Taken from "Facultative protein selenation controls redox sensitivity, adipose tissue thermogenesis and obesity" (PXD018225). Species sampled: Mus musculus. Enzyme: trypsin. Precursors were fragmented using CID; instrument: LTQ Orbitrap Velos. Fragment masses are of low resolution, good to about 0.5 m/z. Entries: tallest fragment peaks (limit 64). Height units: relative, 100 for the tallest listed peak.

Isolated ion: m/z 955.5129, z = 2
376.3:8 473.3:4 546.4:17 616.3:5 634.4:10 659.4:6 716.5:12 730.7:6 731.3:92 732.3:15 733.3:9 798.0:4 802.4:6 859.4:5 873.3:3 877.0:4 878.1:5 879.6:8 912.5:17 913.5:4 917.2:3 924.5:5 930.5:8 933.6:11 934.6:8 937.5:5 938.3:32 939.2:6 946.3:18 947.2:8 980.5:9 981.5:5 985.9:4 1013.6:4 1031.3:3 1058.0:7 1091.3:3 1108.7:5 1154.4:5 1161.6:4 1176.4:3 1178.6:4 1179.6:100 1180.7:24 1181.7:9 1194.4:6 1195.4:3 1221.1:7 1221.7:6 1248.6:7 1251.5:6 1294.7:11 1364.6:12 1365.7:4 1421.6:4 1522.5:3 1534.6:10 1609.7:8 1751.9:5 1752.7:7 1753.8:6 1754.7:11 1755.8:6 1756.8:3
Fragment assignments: 376.3 (y1+); 546.4 (y3+); 616.3 (b3+); 659.4 (y4+); 716.5 (y5+); 731.3 (b4+); 732.3 (b4+ isotope); 802.4 (b5+); 879.6 (y6+); 912.5 (b6-H2O+); 930.5 (b6+); 946.3 (precursor-H2O++); 980.5 (y7+); 981.5 (y7+ isotope); 1013.6 (b7-H2O+); 1031.3 (b7+); 1108.7 (y8+); 1161.6 (y9-H2O+); 1179.6 (y9+); 1180.7 (y9+ isotope); 1194.4 (b8+); 1195.4 (b8+ isotope); 1251.5 (b9+); 1294.7 (y10+); 1364.6 (b10+); 1365.7 (b10+ isotope); 1421.6 (b11+); 1534.6 (b12+); 1609.7 (y12+)
Match: [TMT6plex]-ASC[Nethylmaleimide]DAQTYGIGLK[TMT6plex]
Conf.: 0.99
Other contenders: n/a
Chemical formula: C78[13C]8H138N18[15N]2O26S
Theoretical neutral mass: 1909.0021 Da
Mass error: +4.8 ppm
Matched intensity: 65%
Cleavages seen: 11 of 12
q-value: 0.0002
From protein: Electron transfer flavoprotein-ubiquinone oxidoreductase, mitochondrial (Etfdh, Q921G7)
Protein positions: 263-275
Taxon: Mus musculus
Neutral mass: 1909.011 Da
Residues the ladder does not order: S2-C3